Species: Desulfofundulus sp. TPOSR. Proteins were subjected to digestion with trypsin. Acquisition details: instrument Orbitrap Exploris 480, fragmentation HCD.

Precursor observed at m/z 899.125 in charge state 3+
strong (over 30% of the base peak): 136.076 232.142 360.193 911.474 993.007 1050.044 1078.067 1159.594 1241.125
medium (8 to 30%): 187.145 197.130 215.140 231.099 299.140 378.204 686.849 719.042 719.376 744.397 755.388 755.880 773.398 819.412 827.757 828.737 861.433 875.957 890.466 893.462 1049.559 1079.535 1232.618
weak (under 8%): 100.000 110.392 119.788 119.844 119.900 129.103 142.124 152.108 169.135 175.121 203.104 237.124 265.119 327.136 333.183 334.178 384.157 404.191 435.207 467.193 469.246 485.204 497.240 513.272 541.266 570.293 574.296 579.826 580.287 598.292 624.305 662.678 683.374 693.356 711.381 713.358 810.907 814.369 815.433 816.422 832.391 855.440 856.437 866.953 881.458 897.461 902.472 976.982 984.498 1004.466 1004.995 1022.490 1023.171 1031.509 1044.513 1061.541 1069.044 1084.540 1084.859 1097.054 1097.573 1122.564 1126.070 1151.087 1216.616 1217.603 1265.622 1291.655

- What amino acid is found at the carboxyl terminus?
  R, arginine.

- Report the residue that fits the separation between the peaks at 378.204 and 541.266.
  For a gap of 163.062, the match is tyrosine (Y), with residue mass 163.063.

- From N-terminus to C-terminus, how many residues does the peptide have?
  Its length is 25 residues.

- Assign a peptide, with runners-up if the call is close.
  LTYYGLYALQHRGQESAGIAVGDGR
Match confidence: 99%

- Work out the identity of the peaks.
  [(175.121, "y(1)"), (232.142, "y(2)"), (404.191, "y(4)"), (574.296, "y(6)"), (744.397, "y(8)"), (815.433, "y(9)"), (902.472, "y(10)"), (1031.509, "y(11)"), (580.287, "y(12)++"), (1216.616, "y(13)"), (686.849, "y(14)++"), (755.388, "y(15)++"), (819.412, "y(16)++"), (875.957, "y(17)++"), (911.474, "y(18)++"), (993.007, "y(19)++"), (1049.559, "y(20)++"), (1078.067, "y(21)++"), (1159.594, "y(22)++"), (773.398, "y(22)+++"), (1241.125, "y(23)++"), (1291.655, "y(24)++"), (861.433, "y(24)+++"), (215.140, "b(2)"), (378.204, "b(3)"), (541.266, "b(4)"), (598.292, "b(5)"), (711.381, "b(6)"), (897.461, "b(15)++"), (1004.995, "b(18)++"), (1061.541, "b(19)++"), (1097.054, "b(20)++"), (1232.618, "b(23)++"), (810.907, "y(16)-NH3++"), (866.953, "y(17)-H2O++"), (984.498, "y(19)-NH3++"), (1069.044, "y(21)-H2O++"), (1151.087, "y(22)-NH3++"), (197.130, "b(2)-H2O"), (360.193, "b(3)-H2O"), (693.356, "b(6)-H2O"), (856.437, "b(7)-H2O"), (187.145, "a(2)"), (513.272, "a(4)"), (570.293, "a(5)"), (893.462, "precursor-NH3+++"), (237.124, "int. TY-CO"), (265.119, "int. TY"), (299.140, "int. YY-CO"), (327.136, "int. YY"), (334.178, "int. YGL"), (384.157, "int. YYG"), (485.204, "int. TYYG"), (497.240, "int. YYGL"), (136.076, "Y immonium")]